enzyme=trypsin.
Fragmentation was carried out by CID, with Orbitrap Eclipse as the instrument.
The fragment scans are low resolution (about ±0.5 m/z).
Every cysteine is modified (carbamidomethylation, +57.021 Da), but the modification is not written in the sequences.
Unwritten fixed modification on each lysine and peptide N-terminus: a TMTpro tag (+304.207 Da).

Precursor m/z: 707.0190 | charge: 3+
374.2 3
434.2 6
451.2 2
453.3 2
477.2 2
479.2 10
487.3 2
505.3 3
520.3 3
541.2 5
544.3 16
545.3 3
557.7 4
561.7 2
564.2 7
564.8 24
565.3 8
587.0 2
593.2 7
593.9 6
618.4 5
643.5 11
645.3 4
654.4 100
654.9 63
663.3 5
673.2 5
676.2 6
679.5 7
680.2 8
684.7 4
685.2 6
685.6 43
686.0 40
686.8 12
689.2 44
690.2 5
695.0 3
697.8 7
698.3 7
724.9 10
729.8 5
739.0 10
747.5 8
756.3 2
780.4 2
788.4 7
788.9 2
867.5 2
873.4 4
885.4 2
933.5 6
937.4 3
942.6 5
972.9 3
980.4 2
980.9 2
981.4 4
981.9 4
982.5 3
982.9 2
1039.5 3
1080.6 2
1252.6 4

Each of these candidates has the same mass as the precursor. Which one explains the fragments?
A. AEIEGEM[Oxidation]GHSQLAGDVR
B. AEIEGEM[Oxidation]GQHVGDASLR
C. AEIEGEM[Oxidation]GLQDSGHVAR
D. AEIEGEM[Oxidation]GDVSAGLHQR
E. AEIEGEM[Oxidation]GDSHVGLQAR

Result: E, AEIEGEM[Oxidation]GDSHVGLQAR. b and y ions matched: 11 for A, 12 for B, 12 for C, 14 for D and 23 for E.

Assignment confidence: high
Fragment annotation:
m/z 374.2: y3
m/z 434.2: y8 2+
m/z 505.3: b2
m/z 520.3: y10 2+
m/z 544.3: y5
m/z 545.3: y5 M+1
m/z 593.9: y11 2+
m/z 618.4: b3
m/z 643.5: y6
m/z 739.0: b11 2+
m/z 747.5: b4
m/z 780.4: y7
m/z 788.4: b12 2+
m/z 867.5: y8
m/z 873.4: b14 2+
m/z 933.5: b6
m/z 1039.5: y10
m/z 1080.6: b7
m/z 1252.6: b9